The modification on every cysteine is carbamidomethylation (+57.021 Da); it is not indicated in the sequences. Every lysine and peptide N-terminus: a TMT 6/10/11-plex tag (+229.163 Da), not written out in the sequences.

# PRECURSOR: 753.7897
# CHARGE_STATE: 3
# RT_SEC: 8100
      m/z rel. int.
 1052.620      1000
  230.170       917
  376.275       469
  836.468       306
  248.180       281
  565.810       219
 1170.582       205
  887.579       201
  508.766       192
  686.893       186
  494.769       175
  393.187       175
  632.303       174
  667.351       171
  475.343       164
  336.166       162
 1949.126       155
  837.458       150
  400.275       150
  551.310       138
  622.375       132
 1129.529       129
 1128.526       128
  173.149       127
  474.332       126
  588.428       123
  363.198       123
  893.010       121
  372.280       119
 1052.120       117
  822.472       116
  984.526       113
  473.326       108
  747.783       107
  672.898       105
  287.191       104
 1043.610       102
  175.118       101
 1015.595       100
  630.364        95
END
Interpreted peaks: 376.275 [y1+], 475.343 [y2+], 588.428 [y3+], 887.579 [y6+], 287.191 [b1+], 400.275 [b2+], 630.364 [b4+], 622.375 [b7++], 686.893 [b8++], 836.468 [b11++], 893.010 [b12++], 372.280 [a2+], 473.326 [a3+], 747.783 [parent-H2O+++], 230.170 [intact tag]
Candidates, best first: {"GITEQQKEGLEIVK": "firm, 99%"}
Modified residues: only the fixed ones
Formula: C92[13C]12H178N21[15N]3O30
Error: +0.8 ppm
Cleavages seen: 8 of 13
Protein: X-ray repair cross-complementing protein 5 (XRCC5, P13010)
Position in protein: 196-209
Species: Homo sapiens
Neutral mass: 2258.347 Da
Stretches of unproven order: T3-E4, Q5-K7, G9-E11

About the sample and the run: Source organism: Homo sapiens. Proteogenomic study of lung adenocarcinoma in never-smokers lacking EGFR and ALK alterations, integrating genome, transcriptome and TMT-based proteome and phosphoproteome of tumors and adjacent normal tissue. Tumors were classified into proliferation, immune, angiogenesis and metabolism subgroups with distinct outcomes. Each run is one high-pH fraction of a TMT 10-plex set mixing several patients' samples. Experimental condition: material: lung tissue; clinical group: never-smoker lung adenocarcinoma without EGFR or ALK alteration; extract: tryptic peptides, high-pH reversed-phase fraction, global proteome; fraction: 19. Proteolytic enzyme: trypsin. Mass spectrometer: Q Exactive. Fragmentation method: HCD.